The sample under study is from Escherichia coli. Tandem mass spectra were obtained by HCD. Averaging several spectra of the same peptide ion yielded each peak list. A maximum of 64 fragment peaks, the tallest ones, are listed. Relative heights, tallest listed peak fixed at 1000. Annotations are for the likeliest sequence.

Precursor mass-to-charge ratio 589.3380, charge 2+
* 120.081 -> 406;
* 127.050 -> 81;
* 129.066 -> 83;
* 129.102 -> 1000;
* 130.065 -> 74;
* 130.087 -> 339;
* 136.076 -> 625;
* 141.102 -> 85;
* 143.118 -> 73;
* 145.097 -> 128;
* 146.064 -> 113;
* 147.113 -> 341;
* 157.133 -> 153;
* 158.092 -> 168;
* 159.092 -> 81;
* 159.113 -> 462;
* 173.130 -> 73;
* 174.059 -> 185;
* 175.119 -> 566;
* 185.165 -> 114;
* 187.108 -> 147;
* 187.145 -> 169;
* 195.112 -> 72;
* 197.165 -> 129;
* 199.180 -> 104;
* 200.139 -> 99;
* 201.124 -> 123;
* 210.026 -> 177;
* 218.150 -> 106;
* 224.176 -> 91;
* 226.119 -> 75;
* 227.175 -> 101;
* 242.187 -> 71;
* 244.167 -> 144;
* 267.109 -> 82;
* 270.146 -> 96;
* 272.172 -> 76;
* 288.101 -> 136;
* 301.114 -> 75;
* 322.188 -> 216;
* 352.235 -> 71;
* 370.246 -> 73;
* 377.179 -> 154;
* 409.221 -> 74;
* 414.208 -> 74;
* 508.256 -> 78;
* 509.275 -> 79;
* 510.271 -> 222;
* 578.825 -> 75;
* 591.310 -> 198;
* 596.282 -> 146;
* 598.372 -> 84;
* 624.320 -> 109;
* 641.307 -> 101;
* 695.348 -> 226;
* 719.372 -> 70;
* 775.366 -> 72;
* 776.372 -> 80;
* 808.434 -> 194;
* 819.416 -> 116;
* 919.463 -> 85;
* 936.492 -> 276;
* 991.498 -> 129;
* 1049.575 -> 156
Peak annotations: 175.12 y1 +R, 596.28 y5, 695.35 y6 +V, 808.43 y7 +L, 936.49 y8 +Q, 1049.58 y9 +L, 242.19 b2 +KL, 370.25 b3 +Q, 158.09 y1-NH3, 919.46 y8-NH3, 224.18 b2-H2O, 352.24 b3-H2O, 136.08 imm Y
Match: KLQLVGVGY(no2)R [firm, 99%]
Modifications: nitration on Y9; Intensity explained: 26%; Bonds covered: 6 of 9; Protein match: Large ribosomal subunit protein uL6 (rplF, P0AG55); Order not fixed by the main ion series: G6-Y9